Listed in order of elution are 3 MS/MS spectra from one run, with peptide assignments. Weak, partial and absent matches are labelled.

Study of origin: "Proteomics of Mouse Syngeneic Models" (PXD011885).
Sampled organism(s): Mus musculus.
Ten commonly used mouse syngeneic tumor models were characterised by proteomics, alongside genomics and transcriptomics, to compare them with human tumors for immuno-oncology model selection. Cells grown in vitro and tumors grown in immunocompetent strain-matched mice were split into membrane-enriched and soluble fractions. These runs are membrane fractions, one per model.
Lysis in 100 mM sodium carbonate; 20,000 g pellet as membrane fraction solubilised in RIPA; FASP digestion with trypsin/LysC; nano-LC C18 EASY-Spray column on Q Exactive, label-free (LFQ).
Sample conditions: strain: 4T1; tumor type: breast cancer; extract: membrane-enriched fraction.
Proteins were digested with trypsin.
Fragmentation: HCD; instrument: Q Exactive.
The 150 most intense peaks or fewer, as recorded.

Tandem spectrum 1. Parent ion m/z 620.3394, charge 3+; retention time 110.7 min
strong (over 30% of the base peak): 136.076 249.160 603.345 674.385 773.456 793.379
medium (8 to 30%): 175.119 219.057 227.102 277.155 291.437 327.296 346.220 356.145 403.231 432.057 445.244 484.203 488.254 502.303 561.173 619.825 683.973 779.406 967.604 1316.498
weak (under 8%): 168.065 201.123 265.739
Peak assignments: 175.119 [y1 +R]; 403.231 [y3 +LD]; 502.303 [y4 +V]; 674.385 [y6 +AT]; 773.456 [y7 +V]; 277.155 [b2 +LY]; 603.345 [b6]; 249.160 [a2]; 201.123 [int. TV]; 227.102 [int. PE]; 356.145 [int. PEE]; 484.203 [int. PEEQ]; 136.076 [immonium Y]
Call: LYVGGLPEEQVATVLDR, probability 90%
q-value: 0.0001
From protein: Agrin (Agrn, A2ASQ1)

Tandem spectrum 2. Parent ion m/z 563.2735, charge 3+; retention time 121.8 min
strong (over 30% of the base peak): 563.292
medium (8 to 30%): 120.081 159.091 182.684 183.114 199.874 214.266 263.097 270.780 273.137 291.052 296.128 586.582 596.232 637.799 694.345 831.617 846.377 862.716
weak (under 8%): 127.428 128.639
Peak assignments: 596.232 [y4]; 846.377 [y6 +HL]; 637.799 [y10^2+]; 694.345 [y11^2+ +L]; 273.137 [a2]; 159.091 [immonium W]
Call: NWLSELVHLTC(cam)C(cam)R, probability 90%
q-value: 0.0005
From protein: Glycerol-3-phosphate acyltransferase 3 (Gpat3, Q8C0N2)

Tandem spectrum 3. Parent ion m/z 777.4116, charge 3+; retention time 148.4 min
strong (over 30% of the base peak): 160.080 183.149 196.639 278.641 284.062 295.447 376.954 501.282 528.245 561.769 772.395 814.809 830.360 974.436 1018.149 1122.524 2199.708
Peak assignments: 1122.524 [y9]; 561.769 [y9^2+]; 772.395 [b8]
Call: AALDSSNLPLLLPGVEMEFWK, probability 60%